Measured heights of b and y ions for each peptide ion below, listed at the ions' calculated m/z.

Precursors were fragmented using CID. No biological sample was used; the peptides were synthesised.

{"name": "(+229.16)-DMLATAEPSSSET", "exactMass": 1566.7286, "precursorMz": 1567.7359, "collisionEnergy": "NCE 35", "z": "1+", "Mz": [961.486,832.444,660.359,761.406,1448.678,589.322,476.238,1145.571,1232.603,1319.635,607.257,1058.539,1223.546], "rel": [10000,2700,2600,2400,2100,2000,900,500,400,400,300,300,200], "assignment": ["b7","b6","b4","b5","b12","b3","b2","b9","b10","b11","y6","b8","y12"]}

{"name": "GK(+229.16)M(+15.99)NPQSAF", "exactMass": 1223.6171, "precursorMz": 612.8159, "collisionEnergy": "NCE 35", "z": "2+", "Mz": [530.276,494.758,676.365,451.242,549.267,901.476,415.287,562.322,452.214,387.212,663.310,810.345], "rel": [10000,2500,1700,1300,1200,500,400,400,300,200,200,200], "assignment": ["b8^2","b7^2","b4","b6^2","y5","b6","b2","b3","y4","b5^2","y6","y7"]}

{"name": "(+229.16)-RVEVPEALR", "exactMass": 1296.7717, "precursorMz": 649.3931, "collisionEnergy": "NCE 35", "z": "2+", "Mz": [939.546,359.240,912.515,684.404,614.382,1123.667,562.337,505.795,386.271,585.336,713.451,470.277,813.446,1010.583,485.340,810.503,288.203,342.706,357.229,405.755,488.283,456.761], "rel": [10000,8555,6865,6748,6626,5664,4700,3613,3013,2891,2289,1807,1687,1566,1085,723,361,361,361,361,361,241], "assignment": ["b6","y3","y8","y6","b3","b8","b8^2","b7^2","b1","y5","b4","b6^2","y7","b7","b2","b5","y2","y6^2","b4^2","b5^2","y4","y8^2"]}

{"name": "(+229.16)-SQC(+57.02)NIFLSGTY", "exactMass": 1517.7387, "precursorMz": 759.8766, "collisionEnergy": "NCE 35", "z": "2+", "Mz": [1092.571,832.418,979.487,687.335,1179.603,540.266,427.182,445.261,719.334,1236.624,340.150,283.129,605.291,800.419], "rel": [10000,7417,5161,4516,4516,2904,1935,1612,1612,1290,968,645,323,323], "assignment": ["b7","b5","b6","y6","b8","y5","y4","b2","b4","b9","y3","y2","b3","y7"]}

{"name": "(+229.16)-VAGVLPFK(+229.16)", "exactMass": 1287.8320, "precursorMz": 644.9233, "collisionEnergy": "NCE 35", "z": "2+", "Mz": [620.397,556.366,376.276,669.450,960.608,733.481,889.571,329.239,913.571,457.297,400.276,832.549,523.344,766.502,416.778,480.808], "rel": [10000,6875,6460,6250,4583,4167,3333,2917,2500,2084,1459,1250,833,833,417,417], "assignment": ["y3","b4","y1","b5","y7","y4","y6","b1","b7","b3","b2","y5","y2","b6","y5^2","y7^2"]}

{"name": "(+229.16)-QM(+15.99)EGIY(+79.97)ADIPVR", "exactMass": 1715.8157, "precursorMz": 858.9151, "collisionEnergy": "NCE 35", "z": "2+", "Mz": [484.324,1233.506,1346.590,1083.523,371.240,634.307,358.229,505.264,913.418,804.412,1542.711,599.351,670.388,1047.442,1359.601,542.265,606.787,691.328,1026.502,1118.479,1212.566], "rel": [10000,7002,1700,1600,1400,1100,600,600,500,400,300,200,200,200,200,100,100,100,100,100,100], "assignment": ["y4","b8","b9","y9","y3","b3","b1","b2","y7","b5","b11","y5","y6","b6","y11","y9^2","y10^2","b4","y8","b7","y10"]}

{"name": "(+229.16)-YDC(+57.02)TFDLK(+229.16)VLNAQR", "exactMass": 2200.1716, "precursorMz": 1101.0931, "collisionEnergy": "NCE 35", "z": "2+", "Mz": [1170.752,1031.434,847.466,508.260,585.880,1014.037,1057.668,1693.926,1501.776,700.410,1285.779,904.980,601.342,916.407,950.008,1432.847,1533.895,1713.929,1808.953,393.234,488.258,914.489,1600.844,1827.972,668.291,769.339,800.926,857.468,1144.518,716.927,751.392,1899.009,374.215,529.338,643.393], "rel": [10000,8799,5898,2400,1801,1700,1700,1700,1100,900,900,700,600,600,600,600,600,600,600,500,500,500,500,500,400,400,300,300,300,200,200,200,100,100,100], "assignment": ["y8","b6","y12^2","b2","y8^2","b13^2","y7","y12","b8","y6","y9","y13^2","y5","b5","b12^2","y10","y11","b10","y13","b1","y4","b11^2","b9","b11","b3","b4","b9^2","b10^2","b7","y10^2","b8^2","b12","y3","y7^2","y9^2"]}